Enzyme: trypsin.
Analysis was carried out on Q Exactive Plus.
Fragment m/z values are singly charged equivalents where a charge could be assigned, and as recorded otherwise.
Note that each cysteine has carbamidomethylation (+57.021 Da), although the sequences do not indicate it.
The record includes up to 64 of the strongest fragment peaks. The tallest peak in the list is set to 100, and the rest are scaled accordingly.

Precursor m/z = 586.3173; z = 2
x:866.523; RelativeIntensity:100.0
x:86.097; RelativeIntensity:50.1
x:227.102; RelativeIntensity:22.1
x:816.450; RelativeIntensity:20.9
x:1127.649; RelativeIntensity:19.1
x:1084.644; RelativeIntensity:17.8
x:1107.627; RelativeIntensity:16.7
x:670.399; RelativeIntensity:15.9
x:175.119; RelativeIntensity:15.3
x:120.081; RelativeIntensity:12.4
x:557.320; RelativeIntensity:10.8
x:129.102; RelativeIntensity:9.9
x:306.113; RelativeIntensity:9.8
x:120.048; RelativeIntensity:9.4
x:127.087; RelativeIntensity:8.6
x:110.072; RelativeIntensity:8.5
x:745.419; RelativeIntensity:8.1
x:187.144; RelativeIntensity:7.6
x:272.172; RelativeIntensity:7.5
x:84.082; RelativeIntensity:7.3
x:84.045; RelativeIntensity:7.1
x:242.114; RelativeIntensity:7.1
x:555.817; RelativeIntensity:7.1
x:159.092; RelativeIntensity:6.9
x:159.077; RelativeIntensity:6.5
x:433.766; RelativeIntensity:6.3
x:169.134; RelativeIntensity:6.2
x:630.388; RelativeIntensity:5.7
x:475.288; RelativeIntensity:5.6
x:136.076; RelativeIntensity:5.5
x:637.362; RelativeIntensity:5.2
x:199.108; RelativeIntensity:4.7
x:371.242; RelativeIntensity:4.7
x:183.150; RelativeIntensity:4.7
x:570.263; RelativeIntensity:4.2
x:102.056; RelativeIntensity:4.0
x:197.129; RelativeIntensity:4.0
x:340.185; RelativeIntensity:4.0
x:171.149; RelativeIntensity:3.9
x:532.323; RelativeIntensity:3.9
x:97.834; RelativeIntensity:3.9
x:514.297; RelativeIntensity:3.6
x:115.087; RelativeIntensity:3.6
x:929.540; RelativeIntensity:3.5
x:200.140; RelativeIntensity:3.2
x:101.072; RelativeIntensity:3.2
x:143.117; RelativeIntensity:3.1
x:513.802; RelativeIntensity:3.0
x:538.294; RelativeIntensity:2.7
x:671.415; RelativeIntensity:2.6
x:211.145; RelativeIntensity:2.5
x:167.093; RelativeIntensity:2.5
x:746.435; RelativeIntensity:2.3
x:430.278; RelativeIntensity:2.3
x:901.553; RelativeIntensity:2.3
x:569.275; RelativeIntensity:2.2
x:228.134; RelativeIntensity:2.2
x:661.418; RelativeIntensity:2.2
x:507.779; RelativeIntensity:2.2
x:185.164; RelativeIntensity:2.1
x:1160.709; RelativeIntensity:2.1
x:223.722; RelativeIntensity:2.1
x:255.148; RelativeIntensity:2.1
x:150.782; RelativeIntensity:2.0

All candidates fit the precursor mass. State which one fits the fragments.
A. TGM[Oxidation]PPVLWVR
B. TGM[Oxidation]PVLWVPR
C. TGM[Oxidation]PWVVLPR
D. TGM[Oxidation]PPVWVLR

Option B.

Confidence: confident
Fragment matches: immonium L/I at 86.097, b(2) at 159.077, immonium W at 159.092, internal-PV-28 at 169.134, y(1) at 175.119, internal-PV at 197.129, b(3)-64 at 242.114, y(2)-17 at 255.148, y(2) at 272.172, b(3) at 306.113, y(3) at 371.242, y(7)^2 at 433.766, y(4) at 557.320, y(5) at 670.399, y(7) at 866.523